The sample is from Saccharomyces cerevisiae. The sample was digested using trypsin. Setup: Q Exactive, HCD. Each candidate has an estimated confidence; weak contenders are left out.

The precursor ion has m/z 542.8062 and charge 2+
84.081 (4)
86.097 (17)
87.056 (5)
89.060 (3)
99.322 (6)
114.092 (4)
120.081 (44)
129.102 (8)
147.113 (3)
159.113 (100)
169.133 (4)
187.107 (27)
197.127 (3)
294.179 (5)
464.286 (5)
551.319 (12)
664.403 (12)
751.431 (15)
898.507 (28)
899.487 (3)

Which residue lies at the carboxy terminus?
Residue: lysine (K).

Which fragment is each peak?
* 84.081 = imm. K-17
* 86.097 = imm. L/I
* 120.081 = imm. F
* 129.102 = y1-18
* 147.113 = y1
* 159.113 = a2
* 187.107 = b2
* 294.179 = y2
* 464.286 = y4
* 551.319 = y5
* 664.403 = y6
* 751.431 = y7
* 898.507 = y8

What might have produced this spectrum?
SVFSLSGLFK
Estimated probability: 0.99

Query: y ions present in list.
y1, y2, y4, y5, y6, y7 and y8.

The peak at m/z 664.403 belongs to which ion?
The peak at m/z 664.403 is assigned to y6, which represents the last 6 residues (LSGLFK), charge 1+.

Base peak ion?
The ion at m/z 159.113 is a2, corresponding to the first 2 residues (SV), charge 1+, minus CO.

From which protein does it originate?
Serine/threonine-protein kinase HAL5 (HAL5, P38970), residues 353 to 362.